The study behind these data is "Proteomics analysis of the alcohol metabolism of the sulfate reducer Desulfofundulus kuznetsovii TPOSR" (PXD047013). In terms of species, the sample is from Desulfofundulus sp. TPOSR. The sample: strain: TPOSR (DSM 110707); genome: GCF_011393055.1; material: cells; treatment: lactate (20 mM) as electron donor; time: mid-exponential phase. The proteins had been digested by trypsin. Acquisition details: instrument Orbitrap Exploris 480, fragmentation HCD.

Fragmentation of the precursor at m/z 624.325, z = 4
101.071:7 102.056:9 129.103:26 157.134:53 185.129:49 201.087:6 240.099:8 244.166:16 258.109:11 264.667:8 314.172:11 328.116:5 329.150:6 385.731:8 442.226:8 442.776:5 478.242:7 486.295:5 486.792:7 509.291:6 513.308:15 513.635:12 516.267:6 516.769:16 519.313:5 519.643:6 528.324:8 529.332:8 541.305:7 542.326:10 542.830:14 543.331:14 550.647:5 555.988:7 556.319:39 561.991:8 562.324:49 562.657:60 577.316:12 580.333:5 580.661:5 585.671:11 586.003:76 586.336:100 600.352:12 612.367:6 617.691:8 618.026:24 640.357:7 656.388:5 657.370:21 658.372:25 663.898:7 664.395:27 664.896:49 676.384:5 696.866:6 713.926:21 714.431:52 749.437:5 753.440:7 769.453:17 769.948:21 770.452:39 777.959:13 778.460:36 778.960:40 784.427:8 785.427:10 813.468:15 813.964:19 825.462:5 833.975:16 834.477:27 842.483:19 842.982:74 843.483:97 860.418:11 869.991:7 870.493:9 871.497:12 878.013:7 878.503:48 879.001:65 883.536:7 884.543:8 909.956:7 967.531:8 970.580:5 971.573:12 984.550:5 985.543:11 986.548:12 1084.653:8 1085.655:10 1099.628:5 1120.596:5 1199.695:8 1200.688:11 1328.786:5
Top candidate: none found
Observed mass: 2493.271 Da
Several fragments fit a peptide of similar m/z: LAEQVKDLSIIERQPK/3 at m/z 623.03, with b2 185.129, y2 244.166, b3 314.172, b4 442.226, y4 528.324, y5 657.370, y6 770.452, y7 883.536